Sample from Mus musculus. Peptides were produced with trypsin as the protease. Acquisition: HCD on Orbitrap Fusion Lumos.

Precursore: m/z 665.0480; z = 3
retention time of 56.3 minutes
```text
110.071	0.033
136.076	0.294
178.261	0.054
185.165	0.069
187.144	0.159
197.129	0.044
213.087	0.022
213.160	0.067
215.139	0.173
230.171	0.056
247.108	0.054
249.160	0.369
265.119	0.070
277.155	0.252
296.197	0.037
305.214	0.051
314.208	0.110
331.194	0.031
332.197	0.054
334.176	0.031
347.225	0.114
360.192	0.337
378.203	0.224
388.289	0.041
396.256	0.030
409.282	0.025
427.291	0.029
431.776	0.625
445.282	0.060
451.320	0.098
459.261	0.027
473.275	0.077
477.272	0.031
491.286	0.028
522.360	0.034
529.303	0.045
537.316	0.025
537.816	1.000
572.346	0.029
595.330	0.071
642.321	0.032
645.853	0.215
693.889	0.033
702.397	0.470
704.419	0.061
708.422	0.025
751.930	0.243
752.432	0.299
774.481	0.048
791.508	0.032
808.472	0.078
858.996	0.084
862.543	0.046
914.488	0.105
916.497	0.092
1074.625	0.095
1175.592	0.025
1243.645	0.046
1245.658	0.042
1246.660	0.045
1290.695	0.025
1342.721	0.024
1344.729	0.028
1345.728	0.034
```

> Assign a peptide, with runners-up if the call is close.
LYTLVLTDPDAPSRK(+304.21) (confidence 0.99)

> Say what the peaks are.
136.076 imm. Y, 185.165 internal LV-CO, 187.144 internal TL-CO, 197.129 internal TL-H2O, 213.087 internal DP, 213.160 internal LV, 215.139 internal TL, 247.108 internal YT-H2O, 249.160 a2, 265.119 internal YT, 277.155 b2, 296.197 internal TLV-H2O, 305.214 intact tag, 314.208 internal TLV, 360.192 b3-H2O, 378.203 b3, 396.256 y4++, 427.291 internal TLVL, 431.776 y5++, 451.320 y1, 473.275 b4-H2O, 477.272 internal YTLV, 491.286 b4, 529.303 y7-NH3++, 537.816 y7++, 572.346 b5-H2O, 595.330 y8++, 645.853 y9++, 702.397 y10++, 751.930 y11++, 752.432 y11++ isotope, 774.481 y4-NH3, 791.508 y4, 808.472 y12++, 858.996 y13++, 862.543 y5, 1074.625 y7, 1290.695 y9

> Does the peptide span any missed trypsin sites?
1 found, after R14.

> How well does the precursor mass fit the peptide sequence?
Calc. m/z 665.0478, error +0.3 ppm.